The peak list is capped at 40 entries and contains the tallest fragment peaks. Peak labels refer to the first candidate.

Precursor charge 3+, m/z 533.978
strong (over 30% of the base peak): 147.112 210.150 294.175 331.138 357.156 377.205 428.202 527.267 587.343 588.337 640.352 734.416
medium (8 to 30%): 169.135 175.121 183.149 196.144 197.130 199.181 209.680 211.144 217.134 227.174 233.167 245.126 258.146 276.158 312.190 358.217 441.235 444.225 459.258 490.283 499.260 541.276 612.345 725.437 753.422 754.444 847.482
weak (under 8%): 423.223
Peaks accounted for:
* 147.112 = y1
* 276.158 = y2
* 377.205 = y3
* 490.283 = y4
* 587.343 = y5
* 294.175 = y5^2+
* 734.416 = y6
* 847.482 = y7
* 197.130 = b2
* 357.156 = b3
* 428.202 = b4
* 527.267 = b5
* 640.352 = b6
* 753.422 = b7
* 258.146 = y2-H2O
* 169.135 = a2
* 725.437 = a7
* 183.149 = internal PI-CO
* 199.181 = internal LL-CO
* 211.144 = internal PI
* 227.174 = internal LL
* 358.217 = internal LFP
* 441.235 = internal PITE
Proposed peptide: PVC[+57.0215]AVLLLFPITEK, 99%
Mods: carbamidomethylation on C3 | Bond coverage: 12 of 13 | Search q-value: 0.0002 | Source protein: Ubiquitin carboxyl-terminal hydrolase isozyme L3 (UCHL3, P15374) | Organism: Homo sapiens

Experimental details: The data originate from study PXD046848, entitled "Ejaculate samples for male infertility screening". The biological material was derived from Homo sapiens. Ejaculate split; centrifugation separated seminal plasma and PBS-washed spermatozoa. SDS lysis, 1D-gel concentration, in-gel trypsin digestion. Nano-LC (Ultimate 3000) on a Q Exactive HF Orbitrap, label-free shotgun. Experimental condition: material: whole ejaculate; clinical group: healthy normozoospermic fertile. The digest was prepared with trypsin. Analysis was carried out on Q Exactive HF.